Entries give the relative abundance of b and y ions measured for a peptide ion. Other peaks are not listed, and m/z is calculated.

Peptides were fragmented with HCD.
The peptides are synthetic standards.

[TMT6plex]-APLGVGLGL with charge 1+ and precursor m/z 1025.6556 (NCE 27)
moz:301.2073, abundance:559, assignment:b1
moz:359.2289, abundance:20, assignment:y4
moz:398.2601, abundance:60, assignment:b2
moz:458.2973, abundance:30, assignment:y5
moz:511.3441, abundance:330, assignment:b3
moz:515.3188, abundance:60, assignment:y6
moz:568.3656, abundance:280, assignment:b4
moz:628.4028, abundance:20, assignment:y7
moz:667.4340, abundance:639, assignment:b5
moz:724.4555, abundance:250, assignment:b6
moz:725.4556, abundance:999, assignment:y8
moz:837.5396, abundance:450, assignment:b7
moz:894.5610, abundance:150, assignment:b8

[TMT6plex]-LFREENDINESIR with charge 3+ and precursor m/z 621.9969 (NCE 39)
moz:175.1190, abundance:500, assignment:y1
moz:288.2030, abundance:60, assignment:y2
moz:323.7155, abundance:80, assignment:b3^2
moz:343.2543, abundance:160, assignment:b1
moz:375.2350, abundance:280, assignment:y3
moz:388.2368, abundance:40, assignment:b4^2
moz:452.7581, abundance:90, assignment:b5^2
moz:490.3227, abundance:140, assignment:b2
moz:504.2776, abundance:100, assignment:y4
moz:509.7796, abundance:80, assignment:b6^2
moz:567.2931, abundance:999, assignment:b7^2
moz:618.3206, abundance:310, assignment:y5
moz:623.8351, abundance:130, assignment:b8^2
moz:680.8566, abundance:340, assignment:b9^2
moz:731.4046, abundance:420, assignment:y6
moz:745.3779, abundance:220, assignment:b10^2
moz:761.3682, abundance:30, assignment:y12^2
moz:788.8939, abundance:110, assignment:b11^2
moz:846.4316, abundance:120, assignment:y7
moz:960.4745, abundance:100, assignment:y8
moz:1089.5171, abundance:40, assignment:y9
moz:1133.5789, abundance:40, assignment:b7
moz:1218.5597, abundance:30, assignment:y10

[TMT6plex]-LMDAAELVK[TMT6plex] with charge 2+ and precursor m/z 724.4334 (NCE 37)
moz:343.2543, abundance:559, assignment:b1
moz:376.2757, abundance:769, assignment:y1
moz:474.2948, abundance:220, assignment:b2
moz:475.3441, abundance:320, assignment:y2
moz:588.4282, abundance:320, assignment:y3
moz:589.3217, abundance:999, assignment:b3
moz:660.3588, abundance:280, assignment:b4
moz:717.4708, abundance:180, assignment:y4
moz:731.3959, abundance:280, assignment:b5
moz:788.5079, abundance:170, assignment:y5
moz:859.5450, abundance:390, assignment:y6
moz:860.4385, abundance:559, assignment:b6
moz:973.5226, abundance:340, assignment:b7
moz:974.5720, abundance:190, assignment:y7
moz:1072.5909, abundance:190, assignment:b8
moz:1105.6124, abundance:200, assignment:y8

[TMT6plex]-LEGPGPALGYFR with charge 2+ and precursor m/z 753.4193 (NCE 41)
moz:175.1190, abundance:699, assignment:y1
moz:322.1874, abundance:120, assignment:y2
moz:343.2543, abundance:779, assignment:b1
moz:472.2969, abundance:719, assignment:b2
moz:485.2507, abundance:80, assignment:y3
moz:529.3184, abundance:450, assignment:b3
moz:542.2722, abundance:240, assignment:y4
moz:626.3711, abundance:50, assignment:b4
moz:655.3562, abundance:120, assignment:y5
moz:683.3926, abundance:819, assignment:b5
moz:726.3933, abundance:60, assignment:y6
moz:780.4453, abundance:60, assignment:b6
moz:851.4824, abundance:639, assignment:b7
moz:880.4676, abundance:150, assignment:y8
moz:964.5665, abundance:170, assignment:b8
moz:977.5203, abundance:320, assignment:y9
moz:1021.5880, abundance:270, assignment:b9
moz:1034.5417, abundance:999, assignment:y10
moz:1163.5844, abundance:390, assignment:y11
moz:1184.6512, abundance:70, assignment:b10

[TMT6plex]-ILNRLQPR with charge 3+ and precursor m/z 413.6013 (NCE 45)
moz:136.5895, abundance:20, assignment:y2^2
moz:175.1190, abundance:779, assignment:y1
moz:272.1717, abundance:599, assignment:y2
moz:335.2114, abundance:20, assignment:y5^2
moz:343.2543, abundance:999, assignment:b1
moz:363.7448, abundance:370, assignment:b4^2
moz:392.2328, abundance:20, assignment:y6^2
moz:400.2303, abundance:190, assignment:y3
moz:420.2869, abundance:30, assignment:b5^2
moz:448.7749, abundance:70, assignment:y7^2
moz:456.3383, abundance:380, assignment:b2
moz:513.3143, abundance:300, assignment:y4
moz:570.3813, abundance:220, assignment:b3

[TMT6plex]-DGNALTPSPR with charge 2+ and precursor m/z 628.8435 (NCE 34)
moz:175.1190, abundance:266, assignment:y1
moz:272.1717, abundance:289, assignment:y2
moz:345.1971, abundance:377, assignment:b1
moz:359.2037, abundance:22, assignment:y3
moz:402.2186, abundance:89, assignment:b2
moz:456.2565, abundance:355, assignment:y4
moz:516.2615, abundance:488, assignment:b3
moz:557.3042, abundance:155, assignment:y5
moz:587.2986, abundance:999, assignment:b4
moz:670.3882, abundance:111, assignment:y6
moz:700.3827, abundance:799, assignment:b5
moz:741.4254, abundance:133, assignment:y7
moz:801.4304, abundance:644, assignment:b6
moz:855.4683, abundance:67, assignment:y8
moz:898.4832, abundance:22, assignment:b7
moz:912.4897, abundance:755, assignment:y9
moz:985.5152, abundance:155, assignment:b8

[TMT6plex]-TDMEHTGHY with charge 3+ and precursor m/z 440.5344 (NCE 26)
moz:182.0812, abundance:959, assignment:y1
moz:307.6377, abundance:410, assignment:y5^2
moz:319.1401, abundance:190, assignment:y2
moz:376.1616, abundance:360, assignment:y3
moz:422.1971, abundance:270, assignment:b5^2
moz:437.6793, abundance:260, assignment:y7^2
moz:446.2448, abundance:999, assignment:b2
moz:472.7209, abundance:200, assignment:b6^2
moz:477.2092, abundance:460, assignment:y4
moz:501.2316, abundance:310, assignment:b7^2
moz:569.7610, abundance:470, assignment:b8^2
moz:577.2853, abundance:420, assignment:b3
moz:614.2681, abundance:400, assignment:y5
moz:706.3279, abundance:949, assignment:b4

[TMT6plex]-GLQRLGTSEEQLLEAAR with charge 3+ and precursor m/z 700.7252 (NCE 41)
moz:175.1190, abundance:749, assignment:y1
moz:246.1561, abundance:80, assignment:y2
moz:287.1917, abundance:90, assignment:b1
moz:317.1932, abundance:440, assignment:y3
moz:342.7213, abundance:130, assignment:b4^2
moz:400.2757, abundance:240, assignment:b2
moz:446.2358, abundance:190, assignment:y4
moz:478.2979, abundance:20, assignment:b7^2
moz:521.8140, abundance:50, assignment:b8^2
moz:528.3343, abundance:150, assignment:b3
moz:559.3198, abundance:270, assignment:y5
moz:586.3353, abundance:230, assignment:b9^2
moz:650.8566, abundance:480, assignment:b10^2
moz:672.4039, abundance:220, assignment:y6
moz:714.8859, abundance:999, assignment:b11^2
moz:771.4279, abundance:430, assignment:b12^2
moz:800.4625, abundance:190, assignment:y7
moz:827.9699, abundance:150, assignment:b13^2
moz:892.4912, abundance:130, assignment:b14^2
moz:929.5051, abundance:180, assignment:y8
moz:963.5283, abundance:60, assignment:b16^2
moz:1058.5476, abundance:90, assignment:y9
moz:1145.5797, abundance:100, assignment:y10
moz:1246.6273, abundance:40, assignment:y11
moz:1300.7058, abundance:40, assignment:b10
moz:1303.6488, abundance:110, assignment:y12
moz:1416.7329, abundance:30, assignment:y13

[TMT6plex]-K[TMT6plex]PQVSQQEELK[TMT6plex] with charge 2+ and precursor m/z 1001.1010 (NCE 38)
moz:376.2757, abundance:310, assignment:y1
moz:489.3598, abundance:210, assignment:y2
moz:587.4281, abundance:999, assignment:b1
moz:618.4024, abundance:140, assignment:y3
moz:627.8821, abundance:30, assignment:b7^2
moz:692.4034, abundance:50, assignment:b8^2
moz:747.4450, abundance:110, assignment:y4
moz:756.9247, abundance:90, assignment:b9^2
moz:812.5394, abundance:110, assignment:b3
moz:875.5035, abundance:90, assignment:y5
moz:911.6078, abundance:90, assignment:b4
moz:998.6399, abundance:50, assignment:b5
moz:1003.5621, abundance:60, assignment:y6
moz:1090.5941, abundance:160, assignment:y7
moz:1126.6985, abundance:40, assignment:b6
moz:1189.6626, abundance:50, assignment:y8
moz:1254.7571, abundance:40, assignment:b7
moz:1317.7212, abundance:30, assignment:y9
moz:1383.7997, abundance:40, assignment:b8
moz:1414.7739, abundance:430, assignment:y10
moz:1512.8423, abundance:50, assignment:b9
moz:1625.9263, abundance:30, assignment:b10

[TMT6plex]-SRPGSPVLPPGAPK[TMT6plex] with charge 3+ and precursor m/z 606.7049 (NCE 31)
moz:237.1679, abundance:20, assignment:y2^2
moz:349.7236, abundance:140, assignment:y5^2
moz:357.7084, abundance:20, assignment:b5^2
moz:376.2757, abundance:20, assignment:y1
moz:398.2499, abundance:999, assignment:y6^2
moz:406.2348, abundance:10, assignment:b6^2
moz:454.7920, abundance:20, assignment:y7^2
moz:455.7690, abundance:130, assignment:b7^2
moz:473.3285, abundance:220, assignment:y2
moz:512.3110, abundance:500, assignment:b8^2
moz:544.3656, abundance:30, assignment:y3
moz:560.8375, abundance:240, assignment:b9^2
moz:601.3871, abundance:80, assignment:y4
moz:609.3638, abundance:10, assignment:b10^2
moz:637.8746, abundance:30, assignment:b11^2
moz:673.3931, abundance:60, assignment:b12^2
moz:698.4398, abundance:350, assignment:y5
moz:714.4096, abundance:10, assignment:b5
moz:795.4926, abundance:300, assignment:y6
moz:908.5767, abundance:10, assignment:y7
moz:910.5308, abundance:90, assignment:b7
moz:1023.6149, abundance:430, assignment:b8
moz:1345.8041, abundance:10, assignment:y12

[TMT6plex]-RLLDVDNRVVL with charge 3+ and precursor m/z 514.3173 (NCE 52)
moz:132.1019, abundance:60, assignment:y1
moz:193.6393, abundance:380, assignment:b1^2
moz:231.1703, abundance:50, assignment:y2
moz:243.6736, abundance:20, assignment:y4^2
moz:250.1813, abundance:70, assignment:b2^2
moz:306.7234, abundance:70, assignment:b3^2
moz:364.2368, abundance:999, assignment:b4^2
moz:386.2713, abundance:100, assignment:b1
moz:413.7710, abundance:50, assignment:b5^2
moz:471.2845, abundance:360, assignment:b6^2
moz:486.3398, abundance:30, assignment:y4
moz:499.3554, abundance:40, assignment:b2
moz:528.3060, abundance:140, assignment:b7^2
moz:600.3828, abundance:200, assignment:y5
moz:612.4395, abundance:40, assignment:b3
moz:715.4097, abundance:30, assignment:y6
moz:727.4664, abundance:100, assignment:b4
moz:814.4781, abundance:30, assignment:y7
moz:929.5051, abundance:20, assignment:y8
moz:941.5618, abundance:40, assignment:b6
moz:1055.6046, abundance:30, assignment:b7

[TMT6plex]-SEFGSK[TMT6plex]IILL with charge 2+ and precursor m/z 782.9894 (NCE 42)
moz:245.1860, abundance:40, assignment:y2
moz:317.2022, abundance:280, assignment:b1
moz:446.2448, abundance:500, assignment:b2
moz:471.3541, abundance:20, assignment:y4
moz:547.8160, abundance:999, assignment:b6^2
moz:593.3132, abundance:170, assignment:b3
moz:604.3580, abundance:699, assignment:b7^2
moz:650.3347, abundance:160, assignment:b4
moz:660.9000, abundance:350, assignment:b8^2
moz:717.4421, abundance:70, assignment:b9^2
moz:737.3668, abundance:170, assignment:b5
moz:828.6120, abundance:30, assignment:y5
moz:915.6440, abundance:20, assignment:y6
moz:972.6655, abundance:30, assignment:y7
moz:1094.6246, abundance:20, assignment:b6
moz:1119.7339, abundance:30, assignment:y8
moz:1248.7765, abundance:30, assignment:y9

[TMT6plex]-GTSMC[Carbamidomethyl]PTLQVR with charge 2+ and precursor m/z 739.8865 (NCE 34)
moz:175.1190, abundance:879, assignment:y1
moz:274.1874, abundance:110, assignment:y2
moz:287.1917, abundance:250, assignment:b1
moz:388.2393, abundance:260, assignment:b2
moz:402.2459, abundance:100, assignment:y3
moz:475.2714, abundance:290, assignment:b3
moz:515.3300, abundance:90, assignment:y4
moz:606.3119, abundance:430, assignment:b4
moz:616.3777, abundance:40, assignment:y5
moz:713.4304, abundance:430, assignment:y6
moz:766.3425, abundance:999, assignment:b5
moz:873.4611, abundance:240, assignment:y7
moz:964.4429, abundance:300, assignment:b7
moz:1004.5016, abundance:130, assignment:y8
moz:1077.5270, abundance:240, assignment:b8
moz:1091.5336, abundance:190, assignment:y9
moz:1192.5813, abundance:130, assignment:y10
moz:1205.5856, abundance:180, assignment:b9
moz:1304.6541, abundance:150, assignment:b10

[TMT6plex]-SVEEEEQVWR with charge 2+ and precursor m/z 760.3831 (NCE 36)
moz:175.1190, abundance:819, assignment:y1
moz:317.2022, abundance:490, assignment:b1
moz:361.1983, abundance:160, assignment:y2
moz:416.2707, abundance:280, assignment:b2
moz:460.2667, abundance:100, assignment:y3
moz:545.3132, abundance:490, assignment:b3
moz:588.3253, abundance:559, assignment:y4
moz:674.3558, abundance:549, assignment:b4
moz:717.3679, abundance:390, assignment:y5
moz:803.3984, abundance:739, assignment:b5
moz:846.4105, abundance:330, assignment:y6
moz:932.4410, abundance:719, assignment:b6
moz:975.4531, abundance:340, assignment:y7
moz:1060.4996, abundance:999, assignment:b7
moz:1104.4956, abundance:410, assignment:y8
moz:1159.5680, abundance:539, assignment:b8
moz:1203.5641, abundance:400, assignment:y9
moz:1345.6473, abundance:250, assignment:b9